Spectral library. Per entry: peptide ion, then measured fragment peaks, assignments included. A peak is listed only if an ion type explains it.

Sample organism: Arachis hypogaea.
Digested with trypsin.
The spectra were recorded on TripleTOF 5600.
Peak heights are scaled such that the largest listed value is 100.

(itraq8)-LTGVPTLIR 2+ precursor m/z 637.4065
418.298	11 (b1)
576.369	5 (b3)
582.365	7 (y5-NH3)
599.390	9 (y5)
675.441	7 (b4)
755.482	9 (y7)
856.527	20 (y8)
1273.818	100 (parent)
Estimated probability: 99%

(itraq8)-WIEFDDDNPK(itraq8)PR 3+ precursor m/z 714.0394
159.090	46 (immonium W)
175.116	36 (y1)
255.148	51 (y2-NH3)
272.175	100 (y2)
305.214	31 (whole tag)
463.290	26 (a1)
491.283	54 (b1)
604.373	28 (b2)
801.526	40 (y4)
915.568	69 (y5)
1030.588	26 (y6)
2140.124	92 (parent)
Estimated probability: 99%